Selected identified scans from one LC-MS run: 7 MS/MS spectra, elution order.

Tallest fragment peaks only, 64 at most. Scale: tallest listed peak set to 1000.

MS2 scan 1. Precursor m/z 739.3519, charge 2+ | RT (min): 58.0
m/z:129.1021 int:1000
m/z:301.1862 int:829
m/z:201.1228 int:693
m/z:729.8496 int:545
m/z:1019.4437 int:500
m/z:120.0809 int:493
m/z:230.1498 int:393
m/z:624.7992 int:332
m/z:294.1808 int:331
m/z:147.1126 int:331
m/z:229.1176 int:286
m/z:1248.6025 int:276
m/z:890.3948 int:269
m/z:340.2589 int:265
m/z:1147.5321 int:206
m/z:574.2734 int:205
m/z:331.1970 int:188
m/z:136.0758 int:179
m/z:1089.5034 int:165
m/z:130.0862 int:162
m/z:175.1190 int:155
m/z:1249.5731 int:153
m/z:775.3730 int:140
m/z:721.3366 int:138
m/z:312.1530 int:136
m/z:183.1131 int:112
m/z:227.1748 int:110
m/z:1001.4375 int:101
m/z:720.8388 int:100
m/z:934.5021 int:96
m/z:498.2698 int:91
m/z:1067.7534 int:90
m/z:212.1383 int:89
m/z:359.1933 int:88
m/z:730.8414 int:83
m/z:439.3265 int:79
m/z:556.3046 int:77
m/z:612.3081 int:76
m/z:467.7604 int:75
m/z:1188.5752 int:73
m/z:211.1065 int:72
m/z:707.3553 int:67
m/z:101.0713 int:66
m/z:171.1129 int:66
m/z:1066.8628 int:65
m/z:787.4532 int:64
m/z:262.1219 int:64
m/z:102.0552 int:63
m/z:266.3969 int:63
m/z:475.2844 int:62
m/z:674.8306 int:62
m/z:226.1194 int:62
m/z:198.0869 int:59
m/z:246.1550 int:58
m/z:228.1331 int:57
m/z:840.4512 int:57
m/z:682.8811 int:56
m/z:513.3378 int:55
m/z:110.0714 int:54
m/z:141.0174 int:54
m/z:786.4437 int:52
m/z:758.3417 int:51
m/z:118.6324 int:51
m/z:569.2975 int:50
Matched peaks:
y(1): 147.11
y(2): 294.18
y(4): 498.27
y(5): 612.31
y(6): 775.37
y(7): 890.39
y(8): 1019.44
y(9): 1147.53
y(9)^2+: 574.27
y(10): 1248.60
y(10)^2+: 624.80
b(2): 229.12
y(1)-H2O: 129.10
y(1)-NH3: 130.09
y(6)-NH3: 758.34
y(8)-H2O: 1001.44
b(2)-H2O: 211.11
b(3)-H2O: 312.15
b(5)-H2O: 569.30
a(1): 102.06
a(2): 201.12
p-H2O^2+: 729.85
int TK-H2O: 212.14
int TK: 230.15
int TKE: 359.19
imm F: 120.08
imm Y: 136.08
Match: EVTKEDYNGFFK picked at isotope +1 (90%)

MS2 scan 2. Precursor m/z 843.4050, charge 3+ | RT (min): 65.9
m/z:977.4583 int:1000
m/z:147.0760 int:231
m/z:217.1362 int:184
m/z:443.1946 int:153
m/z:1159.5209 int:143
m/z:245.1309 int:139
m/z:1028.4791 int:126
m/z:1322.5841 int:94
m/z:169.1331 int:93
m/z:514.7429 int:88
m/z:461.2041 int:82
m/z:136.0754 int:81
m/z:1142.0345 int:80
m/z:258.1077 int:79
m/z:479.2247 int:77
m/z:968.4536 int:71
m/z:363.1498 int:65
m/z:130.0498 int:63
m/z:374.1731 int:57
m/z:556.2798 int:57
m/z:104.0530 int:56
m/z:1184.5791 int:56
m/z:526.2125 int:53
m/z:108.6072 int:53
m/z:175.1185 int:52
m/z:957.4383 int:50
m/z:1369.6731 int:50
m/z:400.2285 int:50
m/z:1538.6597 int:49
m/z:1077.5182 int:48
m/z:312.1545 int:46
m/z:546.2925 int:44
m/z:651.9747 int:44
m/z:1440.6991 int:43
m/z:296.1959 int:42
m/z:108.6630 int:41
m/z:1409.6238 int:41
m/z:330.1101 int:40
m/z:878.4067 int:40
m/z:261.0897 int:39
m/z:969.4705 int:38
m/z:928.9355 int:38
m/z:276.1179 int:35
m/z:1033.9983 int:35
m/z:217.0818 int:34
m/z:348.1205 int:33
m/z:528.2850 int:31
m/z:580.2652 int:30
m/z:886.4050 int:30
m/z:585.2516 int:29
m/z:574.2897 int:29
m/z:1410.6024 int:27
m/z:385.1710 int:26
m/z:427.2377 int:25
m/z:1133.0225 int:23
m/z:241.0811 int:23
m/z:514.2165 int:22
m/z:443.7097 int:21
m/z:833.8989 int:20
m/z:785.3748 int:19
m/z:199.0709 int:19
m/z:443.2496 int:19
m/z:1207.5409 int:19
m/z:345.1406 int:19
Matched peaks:
y(1): 175.12
y(11): 1184.58
y(14): 1369.67
y(15): 1440.70
y(16)^2+: 785.37
y(18)^2+: 878.41
y(19)^2+: 928.94
y(20)^2+: 977.46
y(21)^2+: 1034.00
y(22)^2+: 1077.52
y(23)^2+: 1142.03
b(2): 245.13
b(3): 374.17
b(4): 461.20
b(5): 574.29
y(20)-H2O^2+: 968.45
y(23)-H2O^2+: 1133.02
b(4)-H2O: 443.19
b(5)-H2O: 556.28
a(2): 217.14
a(5): 546.29
int ES-H2O: 199.07
int ES: 217.08
int EAG: 258.11
int ME: 261.09
int TSS: 276.12
int MES-H2O: 330.11
int MES: 348.12
int PTGE: 385.17
int PTGEEA: 585.25
imm M: 104.05
imm Y: 136.08
Match: IMESIPTGEEAGGAGGTSSYESLKR picked at isotope +1 (99%)

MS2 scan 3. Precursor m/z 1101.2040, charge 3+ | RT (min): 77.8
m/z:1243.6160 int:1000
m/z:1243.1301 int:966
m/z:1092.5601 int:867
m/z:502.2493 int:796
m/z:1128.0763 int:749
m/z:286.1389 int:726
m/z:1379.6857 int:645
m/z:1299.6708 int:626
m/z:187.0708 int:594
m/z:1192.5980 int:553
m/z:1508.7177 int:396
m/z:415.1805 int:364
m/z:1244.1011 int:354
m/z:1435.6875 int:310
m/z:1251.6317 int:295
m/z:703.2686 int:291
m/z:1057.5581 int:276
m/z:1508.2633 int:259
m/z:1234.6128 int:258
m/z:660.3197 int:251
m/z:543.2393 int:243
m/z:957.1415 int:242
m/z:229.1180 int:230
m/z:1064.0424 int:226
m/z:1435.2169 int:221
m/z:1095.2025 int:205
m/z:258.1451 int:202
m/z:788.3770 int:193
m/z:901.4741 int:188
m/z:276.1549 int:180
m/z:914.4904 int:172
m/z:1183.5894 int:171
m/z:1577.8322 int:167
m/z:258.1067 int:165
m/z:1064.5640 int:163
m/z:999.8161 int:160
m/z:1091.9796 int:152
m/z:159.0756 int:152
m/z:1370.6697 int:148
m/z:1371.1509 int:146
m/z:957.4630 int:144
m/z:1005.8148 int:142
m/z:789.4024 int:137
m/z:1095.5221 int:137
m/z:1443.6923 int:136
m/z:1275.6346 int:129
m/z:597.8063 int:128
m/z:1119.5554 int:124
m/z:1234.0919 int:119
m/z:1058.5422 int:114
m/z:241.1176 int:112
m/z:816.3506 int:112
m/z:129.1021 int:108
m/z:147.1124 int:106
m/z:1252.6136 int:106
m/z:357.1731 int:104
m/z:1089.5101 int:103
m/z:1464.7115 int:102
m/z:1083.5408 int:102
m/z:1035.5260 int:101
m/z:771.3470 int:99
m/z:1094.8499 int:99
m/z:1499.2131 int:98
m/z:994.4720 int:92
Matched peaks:
y(1): 147.11
y(2): 276.15
y(4): 502.25
y(6): 660.32
y(7): 788.38
y(10): 1057.56
y(11)^2+: 597.81
y(12): 1251.63
y(15): 1577.83
y(17)^2+: 914.49
y(19)^2+: 1035.53
y(20)^2+: 1064.04
y(21)^2+: 1092.56
y(22)^2+: 1128.08
y(23)^2+: 1192.60
y(24)^2+: 1243.13
y(25)^2+: 1299.67
y(26)^2+: 1379.69
y(27)^2+: 1443.69
y(28)^3+: 1005.81
b(2): 187.07
b(3): 286.14
b(4): 415.18
b(5): 543.24
b(6): 703.27
b(7): 816.35
y(1)-H2O: 129.10
y(7)-NH3: 771.35
y(12)-NH3: 1234.61
y(21)-H2O^2+: 1083.54
y(22)-NH3^2+: 1119.56
y(23)-H2O^2+: 1183.59
y(26)-H2O^2+: 1370.67
y(26)-NH3^2+: 1371.15
y(28)-H2O^2+: 1499.21
a(2): 159.08
a(3): 258.15
p-H2O^3+: 1094.85
p-NH3^3+: 1095.20
int VE: 229.12
int EQ: 258.11
int VEQ: 357.17
Match: DAVEQC[+57.0215]LTEAGGNQHILNVGHGVIQGTPEEK picked at isotope +1 (99%)

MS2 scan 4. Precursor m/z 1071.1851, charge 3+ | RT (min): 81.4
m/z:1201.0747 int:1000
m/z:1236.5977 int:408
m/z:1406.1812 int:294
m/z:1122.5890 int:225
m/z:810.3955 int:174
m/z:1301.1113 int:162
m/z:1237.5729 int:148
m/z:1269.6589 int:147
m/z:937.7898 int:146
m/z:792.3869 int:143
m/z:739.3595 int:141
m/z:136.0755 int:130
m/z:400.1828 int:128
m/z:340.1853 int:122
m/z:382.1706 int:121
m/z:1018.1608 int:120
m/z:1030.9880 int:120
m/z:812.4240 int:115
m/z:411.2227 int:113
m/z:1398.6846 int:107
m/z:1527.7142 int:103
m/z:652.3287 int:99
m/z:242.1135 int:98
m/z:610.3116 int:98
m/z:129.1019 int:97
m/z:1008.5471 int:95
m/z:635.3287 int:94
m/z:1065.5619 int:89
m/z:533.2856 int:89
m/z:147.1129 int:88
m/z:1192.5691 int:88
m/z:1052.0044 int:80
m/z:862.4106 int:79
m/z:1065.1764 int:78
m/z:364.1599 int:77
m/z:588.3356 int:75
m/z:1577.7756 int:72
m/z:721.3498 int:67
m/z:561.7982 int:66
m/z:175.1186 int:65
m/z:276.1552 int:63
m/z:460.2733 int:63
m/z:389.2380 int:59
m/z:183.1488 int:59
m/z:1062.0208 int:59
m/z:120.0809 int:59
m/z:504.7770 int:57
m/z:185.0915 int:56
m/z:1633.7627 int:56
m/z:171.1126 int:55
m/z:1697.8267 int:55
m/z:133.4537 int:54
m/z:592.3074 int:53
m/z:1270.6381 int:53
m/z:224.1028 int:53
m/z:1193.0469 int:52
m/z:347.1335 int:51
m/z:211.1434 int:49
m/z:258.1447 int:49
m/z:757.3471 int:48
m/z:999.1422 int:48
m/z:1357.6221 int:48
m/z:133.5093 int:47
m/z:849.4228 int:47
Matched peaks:
y(1): 147.11
y(2): 276.16
y(3): 389.24
y(4): 460.27
y(5): 588.34
y(7): 812.42
y(9): 1008.55
y(9)^2+: 504.78
y(10): 1065.56
y(10)^2+: 533.29
y(11): 1122.59
y(11)^2+: 561.80
y(12): 1269.66
y(12)^2+: 635.33
y(13): 1398.68
y(14): 1527.71
y(16): 1697.83
y(16)^2+: 849.42
y(21)^2+: 1052.00
y(24)^2+: 1201.07
y(25)^2+: 1236.60
y(26)^2+: 1301.11
y(28)^2+: 1406.18
y(31)^3+: 1018.16
b(5): 400.18
b(7): 610.31
b(8): 739.36
b(9): 810.40
y(1)-H2O: 129.10
y(2)-H2O: 258.14
y(24)-NH3^2+: 1192.57
b(5)-H2O: 382.17
b(7)-H2O: 592.31
b(8)-H2O: 721.35
b(9)-H2O: 792.39
p-NH3^3+: 1065.18
int GL: 171.11
int PL-CO: 183.15
int PS: 185.09
int PL: 211.14
int GPS-H2O: 224.10
int GPS: 242.11
int PLE: 340.19
int PLEA: 411.22
imm F: 120.08
imm Y: 136.08
Match: SAGPSPLEAPSNGGGYAGLEEFGGPVSHQALEK picked at isotope +1 (99%)

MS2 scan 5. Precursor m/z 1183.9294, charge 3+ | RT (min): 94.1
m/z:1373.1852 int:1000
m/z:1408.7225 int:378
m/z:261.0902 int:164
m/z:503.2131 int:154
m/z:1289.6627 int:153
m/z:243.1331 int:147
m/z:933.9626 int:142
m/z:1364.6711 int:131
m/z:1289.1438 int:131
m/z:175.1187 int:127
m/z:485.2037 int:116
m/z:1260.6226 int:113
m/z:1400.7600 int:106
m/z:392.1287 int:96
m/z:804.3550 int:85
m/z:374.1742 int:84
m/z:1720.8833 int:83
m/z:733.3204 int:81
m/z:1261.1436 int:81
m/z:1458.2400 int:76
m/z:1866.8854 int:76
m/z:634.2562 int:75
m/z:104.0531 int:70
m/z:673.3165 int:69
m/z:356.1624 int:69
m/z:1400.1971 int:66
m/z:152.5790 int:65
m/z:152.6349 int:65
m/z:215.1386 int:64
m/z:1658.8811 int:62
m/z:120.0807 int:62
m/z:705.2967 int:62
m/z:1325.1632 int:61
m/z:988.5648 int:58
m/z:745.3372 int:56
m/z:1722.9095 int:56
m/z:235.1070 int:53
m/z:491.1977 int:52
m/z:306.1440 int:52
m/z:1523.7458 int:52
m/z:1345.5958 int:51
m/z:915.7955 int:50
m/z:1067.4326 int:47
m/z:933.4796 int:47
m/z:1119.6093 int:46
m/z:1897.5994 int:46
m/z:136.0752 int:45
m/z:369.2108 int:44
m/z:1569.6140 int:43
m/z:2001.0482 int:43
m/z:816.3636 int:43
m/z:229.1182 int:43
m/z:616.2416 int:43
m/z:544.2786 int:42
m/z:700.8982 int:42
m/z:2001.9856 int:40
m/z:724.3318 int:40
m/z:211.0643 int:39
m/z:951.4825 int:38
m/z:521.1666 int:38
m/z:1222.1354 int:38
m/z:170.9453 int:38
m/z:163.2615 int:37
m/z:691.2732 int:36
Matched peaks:
y(1): 175.12
y(9): 988.56
y(10): 1119.61
y(13): 1400.76
y(13)^2+: 700.90
y(16): 1658.88
y(20): 2001.05
y(24)^2+: 1260.62
y(25)^2+: 1289.14
y(27)^2+: 1373.19
y(28)^2+: 1408.72
y(29)^2+: 1458.24
y(30)^2+: 1523.75
b(2): 243.13
b(3): 374.17
b(4): 503.21
b(5): 634.26
b(6): 733.32
b(7): 804.36
y(27)-NH3^2+: 1364.67
y(28)-NH3^2+: 1400.20
b(3)-H2O: 356.16
b(4)-H2O: 485.20
b(5)-H2O: 616.24
a(2): 215.14
int ME: 261.09
int MEM: 392.13
int MEMV: 491.20
imm M: 104.05
imm Y: 136.08
Match: EIMEMVAPAGPMYQAGTLSGNPLAMTAGIETLKR picked at isotope +1 (90%)

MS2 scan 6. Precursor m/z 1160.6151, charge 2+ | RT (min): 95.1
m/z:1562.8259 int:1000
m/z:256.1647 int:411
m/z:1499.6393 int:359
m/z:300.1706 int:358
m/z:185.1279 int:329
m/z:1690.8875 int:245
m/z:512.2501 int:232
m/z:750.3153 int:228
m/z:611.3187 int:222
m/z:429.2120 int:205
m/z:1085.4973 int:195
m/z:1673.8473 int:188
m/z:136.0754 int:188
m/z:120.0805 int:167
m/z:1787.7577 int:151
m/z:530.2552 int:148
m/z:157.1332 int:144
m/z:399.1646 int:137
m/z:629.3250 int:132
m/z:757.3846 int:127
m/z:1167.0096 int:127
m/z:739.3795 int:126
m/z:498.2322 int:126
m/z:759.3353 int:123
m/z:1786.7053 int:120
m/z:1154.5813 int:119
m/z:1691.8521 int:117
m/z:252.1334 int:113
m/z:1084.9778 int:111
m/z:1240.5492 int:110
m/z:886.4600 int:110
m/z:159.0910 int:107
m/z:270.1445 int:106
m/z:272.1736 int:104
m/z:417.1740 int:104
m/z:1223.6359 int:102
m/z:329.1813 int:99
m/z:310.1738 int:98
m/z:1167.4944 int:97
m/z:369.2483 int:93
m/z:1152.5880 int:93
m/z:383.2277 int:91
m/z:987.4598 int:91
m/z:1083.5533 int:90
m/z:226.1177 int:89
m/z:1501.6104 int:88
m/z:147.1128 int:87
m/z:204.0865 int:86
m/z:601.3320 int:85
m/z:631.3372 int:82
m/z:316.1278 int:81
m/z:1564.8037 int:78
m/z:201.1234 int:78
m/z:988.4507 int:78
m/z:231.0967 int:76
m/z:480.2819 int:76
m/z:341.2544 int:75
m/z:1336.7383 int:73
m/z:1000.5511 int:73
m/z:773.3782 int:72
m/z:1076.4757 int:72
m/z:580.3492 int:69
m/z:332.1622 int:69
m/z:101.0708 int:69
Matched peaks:
y(1): 147.11
y(2): 310.17
y(4): 480.28
y(11): 1223.64
y(12): 1336.74
y(14): 1562.83
y(15): 1690.89
b(2): 300.17
b(3): 429.21
b(4): 530.26
b(5): 629.33
b(6): 757.38
y(15)-NH3: 1673.85
y(16)-H2O^2+: 886.46
b(4)-H2O: 512.25
b(5)-H2O: 611.32
b(6)-H2O: 739.38
a(2): 272.17
a(5): 601.33
int LA-CO: 157.13
int LA: 185.13
int TV: 201.12
int QP: 226.12
int ET: 231.10
int WE: 316.13
int TVQ: 329.18
int WET-H2O: 399.16
int WET: 417.17
imm Q: 101.07
imm Y: 136.08
imm W: 159.09
Match: IWETVQPELATTEELVAVYK picked at isotope +1 (99%)

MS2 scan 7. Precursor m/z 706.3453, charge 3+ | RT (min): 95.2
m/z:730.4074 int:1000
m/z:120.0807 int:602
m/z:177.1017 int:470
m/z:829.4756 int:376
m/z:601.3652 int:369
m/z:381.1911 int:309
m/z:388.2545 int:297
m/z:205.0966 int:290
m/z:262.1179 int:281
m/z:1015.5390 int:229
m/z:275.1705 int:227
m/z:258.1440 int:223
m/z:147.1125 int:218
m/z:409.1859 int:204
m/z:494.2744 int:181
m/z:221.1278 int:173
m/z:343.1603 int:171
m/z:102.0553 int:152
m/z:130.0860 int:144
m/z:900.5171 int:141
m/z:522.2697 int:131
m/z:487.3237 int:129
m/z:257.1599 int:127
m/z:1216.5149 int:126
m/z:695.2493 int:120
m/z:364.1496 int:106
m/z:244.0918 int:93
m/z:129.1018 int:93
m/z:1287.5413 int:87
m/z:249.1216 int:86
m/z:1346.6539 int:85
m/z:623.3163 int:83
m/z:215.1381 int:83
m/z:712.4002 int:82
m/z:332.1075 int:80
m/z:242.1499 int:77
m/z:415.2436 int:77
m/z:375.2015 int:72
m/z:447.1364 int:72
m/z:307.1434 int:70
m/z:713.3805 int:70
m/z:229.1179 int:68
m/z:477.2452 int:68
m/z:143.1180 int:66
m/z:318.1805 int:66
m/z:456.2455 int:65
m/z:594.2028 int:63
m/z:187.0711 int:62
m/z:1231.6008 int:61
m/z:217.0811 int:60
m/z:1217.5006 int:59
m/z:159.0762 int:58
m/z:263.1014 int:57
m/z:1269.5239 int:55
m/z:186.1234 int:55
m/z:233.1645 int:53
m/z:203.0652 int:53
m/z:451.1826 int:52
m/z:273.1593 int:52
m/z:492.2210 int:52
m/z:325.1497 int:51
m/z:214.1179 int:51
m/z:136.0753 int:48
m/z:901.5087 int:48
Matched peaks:
y(1): 147.11
y(2): 275.17
y(3): 388.25
y(4): 487.32
y(5): 601.37
y(6): 730.41
y(7): 829.48
y(7)^2+: 415.24
y(8): 900.52
y(9): 1015.54
b(2): 205.10
b(3): 262.12
b(4): 409.19
b(5): 522.27
b(6): 623.32
b(11): 1216.51
b(12): 1287.54
y(1)-H2O: 129.10
y(1)-NH3: 130.09
y(2)-H2O: 257.16
y(2)-NH3: 258.14
y(6)-H2O: 712.40
y(6)-NH3: 713.38
a(2): 177.10
a(4): 381.19
a(5): 494.27
int DA-CO: 159.08
int NV-CO: 186.12
int DA: 187.07
int DS: 203.07
int NV: 214.12
int IT: 215.14
int SE: 217.08
int TF-CO: 221.13
int VE: 229.12
int LQ: 242.15
int EN: 244.09
int TF: 249.12
int FD: 263.10
int GFI: 318.18
int VEN-H2O: 325.15
int DSE: 332.11
int VEN: 343.16
int TFD: 364.15
int DSED: 447.14
int TFDS: 451.18
int ENVL: 456.25
imm E: 102.06
imm F: 120.08
Match: GFGFITFDSEDAVENVLQK picked at isotope +1 (99%)

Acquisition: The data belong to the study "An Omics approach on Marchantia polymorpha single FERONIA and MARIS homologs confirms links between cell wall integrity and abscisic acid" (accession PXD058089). The sample comes from Marchantia polymorpha. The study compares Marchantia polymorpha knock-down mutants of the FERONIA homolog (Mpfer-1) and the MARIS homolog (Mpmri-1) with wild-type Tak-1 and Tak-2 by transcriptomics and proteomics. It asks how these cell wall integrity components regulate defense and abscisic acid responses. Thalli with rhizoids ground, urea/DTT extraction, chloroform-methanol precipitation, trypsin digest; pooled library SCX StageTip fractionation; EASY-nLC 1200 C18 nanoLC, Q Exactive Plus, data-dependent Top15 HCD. Conditions of this sample: run type: fraction series; material: thallus with rhizoids; pooled conditions: Tak-1, Tak-2, Mpfer-1, Mpmri-1; extract: strong cation exchange fractionation; fraction: SCX fraction 7. The protein sample was treated with trypsin for digestion. The instrument in this experiment was Q Exactive Plus; ions were fragmented by HCD.